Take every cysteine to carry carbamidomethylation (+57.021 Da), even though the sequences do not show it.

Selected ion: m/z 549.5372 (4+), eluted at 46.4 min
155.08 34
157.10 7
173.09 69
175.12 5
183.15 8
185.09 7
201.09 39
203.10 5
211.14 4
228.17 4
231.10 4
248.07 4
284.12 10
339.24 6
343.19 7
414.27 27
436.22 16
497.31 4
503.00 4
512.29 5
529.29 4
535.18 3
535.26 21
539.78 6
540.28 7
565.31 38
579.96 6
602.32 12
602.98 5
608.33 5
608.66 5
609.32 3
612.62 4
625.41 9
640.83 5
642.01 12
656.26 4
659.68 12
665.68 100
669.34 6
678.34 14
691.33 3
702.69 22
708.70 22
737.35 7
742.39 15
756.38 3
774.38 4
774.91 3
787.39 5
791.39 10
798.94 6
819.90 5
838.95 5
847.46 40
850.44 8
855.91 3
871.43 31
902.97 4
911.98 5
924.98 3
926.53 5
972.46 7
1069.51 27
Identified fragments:
- 414.27: y4
- 787.39: y7
- 972.46: y9
- 1069.51: y10
- 535.26: y10(2+)
- 678.34: y13(2+)
- 742.39: y14(2+)
- 798.94: y15(2+)
- 847.46: y16(2+)
- 565.31: y16(3+)
- 911.98: y17(2+)
- 642.01: y18(3+)
- 665.68: y19(3+)
- 708.70: y20(3+)
- 201.09: b2
- 339.24: y3-H2O
- 669.34: y13-H2O(2+)
- 838.95: y16-NH3(2+)
- 902.97: y17-H2O(2+)
- 173.09: a2
- 155.08: int(PG)
- 183.15: int(PL-CO)
- 203.10: int(TE-CO)
- 211.14: int(PL)
- 231.10: int(TE)
- 497.31: int(PLKSA)
- 625.41: int(PLKSAK)
- 656.26: int(PGQEED)
Call: AEATEPLKSAKPGQEEDGPLK - confident
Mods: none | Elemental formula: C94H155N25O35 | Precursor mass error: +3.6 ppm | Share of listed intensity explained: 68% | Cleavages seen: 12 of 20 | From protein: Transcription initiation factor TFIID subunit 6 (TAF6, P49848) | Stretches of unproven order: S9-K11, G13-Q14, E15-D17, G18-K21

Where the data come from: Sample source (organism): Homo sapiens. Recorded for this sample: strain: HEK293T; material: cells. The proteins were cleaved with trypsin. Fragmentation was carried out by HCD.